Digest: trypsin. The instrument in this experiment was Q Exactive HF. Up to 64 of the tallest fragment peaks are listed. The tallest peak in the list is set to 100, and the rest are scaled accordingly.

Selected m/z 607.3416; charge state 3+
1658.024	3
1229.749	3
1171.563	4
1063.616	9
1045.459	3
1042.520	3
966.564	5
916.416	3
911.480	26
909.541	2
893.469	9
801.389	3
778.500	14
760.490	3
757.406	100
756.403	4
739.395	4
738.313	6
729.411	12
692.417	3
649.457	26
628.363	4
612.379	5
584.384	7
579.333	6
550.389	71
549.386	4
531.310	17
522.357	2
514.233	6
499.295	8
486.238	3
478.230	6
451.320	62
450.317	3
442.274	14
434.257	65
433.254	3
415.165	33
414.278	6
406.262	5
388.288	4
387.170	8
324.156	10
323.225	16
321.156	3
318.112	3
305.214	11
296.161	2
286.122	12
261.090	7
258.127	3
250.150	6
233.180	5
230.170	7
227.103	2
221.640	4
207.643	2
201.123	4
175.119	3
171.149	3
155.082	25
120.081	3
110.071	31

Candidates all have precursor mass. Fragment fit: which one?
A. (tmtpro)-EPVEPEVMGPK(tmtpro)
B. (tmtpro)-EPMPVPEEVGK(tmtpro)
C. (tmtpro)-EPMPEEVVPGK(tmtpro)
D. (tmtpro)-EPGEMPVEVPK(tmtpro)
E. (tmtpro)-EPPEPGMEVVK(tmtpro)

Answer: E
The b and y ions that match come to 3 for A, 4 for B, 3 for C, 3 for D and 14 for E.

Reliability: 0.99
Fragment annotation: 451.320 [y1 +K(tmtpro)]; 550.389 [y2 +V]; 649.457 [y3 +V]; 778.500 [y4 +E]; 909.541 [y5 +M]; 966.564 [y6 +G]; 1063.616 [y7 +P]; 434.257 [b1 +(tmtpro)-E]; 531.310 [b2 +P]; 628.363 [b3 +P]; 757.406 [b4 +E]; 911.480 [b6 +PG]; 1042.520 [b7 +M]; 1171.563 [b8 +E]; 760.490 [y4-H2O]; 739.395 [b4-H2O]; 893.469 [b6-H2O]; 406.262 [a1]; 729.411 [a4]; 155.082 [internal-PG]; 227.103 [internal-PE]; 261.090 [internal-ME]; 286.122 [internal-PGM]; 318.112 [internal-GME]; 324.156 [internal-PPE]; 415.165 [internal-EPGM]; 478.230 [internal-PPEPG]; 514.233 [internal-PGMEV]; 305.214 [cleaved tag]